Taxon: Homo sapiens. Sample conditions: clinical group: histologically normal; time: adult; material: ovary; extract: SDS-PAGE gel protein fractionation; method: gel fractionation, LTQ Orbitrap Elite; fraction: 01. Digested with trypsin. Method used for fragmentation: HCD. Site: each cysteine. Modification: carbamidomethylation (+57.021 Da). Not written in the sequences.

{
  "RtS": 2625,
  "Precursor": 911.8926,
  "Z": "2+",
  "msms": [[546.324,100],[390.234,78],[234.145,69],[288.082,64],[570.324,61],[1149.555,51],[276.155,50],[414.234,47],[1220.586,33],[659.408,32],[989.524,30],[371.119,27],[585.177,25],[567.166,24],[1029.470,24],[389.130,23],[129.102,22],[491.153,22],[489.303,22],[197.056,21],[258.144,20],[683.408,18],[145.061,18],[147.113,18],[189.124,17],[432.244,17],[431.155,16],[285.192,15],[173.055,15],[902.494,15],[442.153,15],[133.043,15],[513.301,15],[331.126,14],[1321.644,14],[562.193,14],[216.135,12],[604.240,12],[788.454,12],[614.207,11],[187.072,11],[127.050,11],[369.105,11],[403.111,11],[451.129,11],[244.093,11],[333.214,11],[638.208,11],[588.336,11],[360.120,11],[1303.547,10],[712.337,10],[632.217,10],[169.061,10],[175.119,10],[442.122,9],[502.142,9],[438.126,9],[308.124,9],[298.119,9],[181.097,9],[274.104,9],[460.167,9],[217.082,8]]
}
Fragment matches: 147.11 is y1; 234.15 is y2; 333.21 is y3; 390.23 is y4; 489.30 is y5; 546.32 is y6; 659.41 is y7; 788.45 is y8; 902.49 is y9; 989.52 is y10; 1149.56 is y11; 1220.59 is y12; 1321.64 is y13; 129.10 is y1-H2O; 216.14 is y2-H2O; 274.10 is internal-GDT; 331.13 is internal-SNE; 491.15 is internal-CSNE; 133.04 is imm(C(cam))
Sequence: [+43.0058]-GDNGDTACSNEIGVGVSK
Estimated probability: 0.90
Other possibilities: none in contention
Chemical formula: C70H115N23O32S | Calculated monoisotopic mass: 1821.7799 Da | Precursor mass error: -5.1 ppm | Cleavages seen: 13 of 17 | Protein: Fibrillin-1 (FBN1, P35555) | Location: 1542-1559 | Protein's organism: Homo sapiens | Order not shown by the fragments: G1-D5